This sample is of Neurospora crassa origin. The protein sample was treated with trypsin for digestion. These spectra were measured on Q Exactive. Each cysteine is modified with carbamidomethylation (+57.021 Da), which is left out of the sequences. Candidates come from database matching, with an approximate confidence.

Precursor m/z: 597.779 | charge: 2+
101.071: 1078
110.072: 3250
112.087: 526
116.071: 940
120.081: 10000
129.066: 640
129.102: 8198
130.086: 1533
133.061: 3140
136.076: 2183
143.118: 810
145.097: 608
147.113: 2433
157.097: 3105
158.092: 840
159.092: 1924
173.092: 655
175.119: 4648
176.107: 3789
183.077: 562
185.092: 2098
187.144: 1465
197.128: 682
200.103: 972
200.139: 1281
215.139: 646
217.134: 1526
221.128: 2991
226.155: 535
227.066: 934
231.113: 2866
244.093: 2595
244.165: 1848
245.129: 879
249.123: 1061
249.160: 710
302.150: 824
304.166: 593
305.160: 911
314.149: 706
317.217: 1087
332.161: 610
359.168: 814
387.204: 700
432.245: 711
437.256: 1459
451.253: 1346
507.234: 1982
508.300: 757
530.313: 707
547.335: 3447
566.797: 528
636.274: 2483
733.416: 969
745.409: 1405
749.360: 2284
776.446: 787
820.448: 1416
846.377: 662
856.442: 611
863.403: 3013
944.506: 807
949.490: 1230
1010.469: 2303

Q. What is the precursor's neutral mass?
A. With 1.00728 as the proton mass, (m/z − 1.00728) × 2 = 1193.543 Da.

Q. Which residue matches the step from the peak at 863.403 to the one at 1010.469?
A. The step is 147.066; phenylalanine (F) has residue mass 147.068 and matches it.

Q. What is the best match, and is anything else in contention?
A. SPFNLETCAR
ID confidence: 0.99

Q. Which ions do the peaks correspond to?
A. {"112.087": "imm. R-NH3", "120.081": "imm. F", "157.097": "a2", "158.092": "y1-NH3", "175.119": "y1", "185.092": "b2", "304.166": "a3", "314.149": "b3-H2O", "332.161": "b3", "359.168": "int. PFN", "507.234": "y4", "636.274": "y5", "749.360": "y6", "846.377": "y7-NH3", "863.403": "y7", "1010.469": "y8"}